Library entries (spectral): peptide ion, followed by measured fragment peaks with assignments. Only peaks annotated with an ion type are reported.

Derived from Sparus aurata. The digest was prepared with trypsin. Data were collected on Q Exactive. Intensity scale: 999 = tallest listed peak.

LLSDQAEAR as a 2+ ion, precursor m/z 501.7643
[
peak 84.045 28 (Imm-E-H2O)
peak 86.097 999 (Imm-L/I)
peak 101.071 31 (Imm-Q)
peak 102.055 35 (Imm-E)
peak 112.087 26 (Imm-R-NH3)
peak 157.108 11 (y1-H2O)
peak 158.092 14 (y1-NH3)
peak 173.129 19 (LS-CO internal)
peak 175.119 81 (y1)
peak 199.180 484 (a2)
peak 201.123 31 (LS internal)
peak 203.066 18 (SD internal)
peak 227.175 124 (b2)
peak 246.156 87 (y2)
peak 375.198 36 (y3)
peak 402.160 11 (SDQA internal)
peak 446.235 75 (y4)
peak 557.268 22 (y5-NH3)
peak 574.293 103 (y5)
peak 689.321 44 (y6)
peak 758.342 11 (y7-H2O)
peak 776.352 219 (y7)
peak 889.431 17 (y8)
peak 890.437 19 (y8 M+1)
]
Certainty: 0.99

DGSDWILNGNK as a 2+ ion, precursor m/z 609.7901
[
peak 86.097 999 (Imm-L/I)
peak 129.102 453 (y1-H2O)
peak 145.061 369 (a2)
peak 159.092 936 (Imm-W)
peak 173.056 491 (b2)
peak 242.077 340 (b3-H2O)
peak 318.177 312 (y3)
peak 357.103 323 (b4-H2O)
peak 432.220 780 (y4)
peak 545.303 822 (y5)
peak 658.387 972 (y6)
]
Certainty: 0.99